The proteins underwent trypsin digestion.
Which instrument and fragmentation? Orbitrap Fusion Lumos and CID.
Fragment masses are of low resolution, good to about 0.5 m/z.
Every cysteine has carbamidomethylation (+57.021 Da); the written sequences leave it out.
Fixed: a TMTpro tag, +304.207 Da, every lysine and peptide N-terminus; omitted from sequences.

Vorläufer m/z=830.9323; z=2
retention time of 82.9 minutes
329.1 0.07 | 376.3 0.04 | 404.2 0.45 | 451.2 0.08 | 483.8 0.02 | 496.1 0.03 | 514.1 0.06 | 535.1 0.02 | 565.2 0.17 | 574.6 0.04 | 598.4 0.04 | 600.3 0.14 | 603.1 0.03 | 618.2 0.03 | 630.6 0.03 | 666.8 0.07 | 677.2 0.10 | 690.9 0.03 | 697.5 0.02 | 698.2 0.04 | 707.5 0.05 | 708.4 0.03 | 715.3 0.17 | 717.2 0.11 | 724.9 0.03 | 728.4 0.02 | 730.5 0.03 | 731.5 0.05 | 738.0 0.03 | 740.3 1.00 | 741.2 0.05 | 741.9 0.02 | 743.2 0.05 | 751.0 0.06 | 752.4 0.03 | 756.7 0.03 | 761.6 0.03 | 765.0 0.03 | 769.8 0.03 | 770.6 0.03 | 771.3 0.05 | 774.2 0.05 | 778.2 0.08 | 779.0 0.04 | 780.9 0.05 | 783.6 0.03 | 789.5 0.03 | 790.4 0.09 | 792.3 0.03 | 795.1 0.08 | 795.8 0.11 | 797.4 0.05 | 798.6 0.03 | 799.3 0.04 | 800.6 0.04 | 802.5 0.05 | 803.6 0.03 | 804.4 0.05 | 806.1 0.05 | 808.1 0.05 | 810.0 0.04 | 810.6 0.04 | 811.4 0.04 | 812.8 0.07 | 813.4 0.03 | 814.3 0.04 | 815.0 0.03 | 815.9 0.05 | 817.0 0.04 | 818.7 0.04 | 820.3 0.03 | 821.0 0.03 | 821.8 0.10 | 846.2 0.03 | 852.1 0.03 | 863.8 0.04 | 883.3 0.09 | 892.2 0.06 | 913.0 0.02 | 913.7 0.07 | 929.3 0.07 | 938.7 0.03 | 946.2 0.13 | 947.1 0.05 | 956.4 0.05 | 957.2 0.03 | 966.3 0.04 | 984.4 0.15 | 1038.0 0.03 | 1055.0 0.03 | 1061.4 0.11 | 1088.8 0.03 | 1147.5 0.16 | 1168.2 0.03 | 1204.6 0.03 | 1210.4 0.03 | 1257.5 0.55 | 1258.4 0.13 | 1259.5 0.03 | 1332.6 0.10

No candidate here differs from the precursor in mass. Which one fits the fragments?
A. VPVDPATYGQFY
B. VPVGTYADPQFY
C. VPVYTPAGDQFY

Option A: VPVDPATYGQFY.

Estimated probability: 99%
Peak identities: y2 at 329.1; y4 at 514.1; y5 at 677.2; y6 at 778.2; y8 at 946.2; y9 at 1061.4; y11 at 1257.5; b1 at 404.2; b3 at 600.3; b4 at 715.3; b6 at 883.3; b7 at 984.4; b8 at 1147.5; b9 at 1204.6; b10 at 1332.6; y4-H2O at 496.1; y8-NH3 at 929.3; precursor-H2O^2+ at 821.8; y6 M+1 at 779.0; y8 M+1 at 947.1; y11 M+1 at 1258.4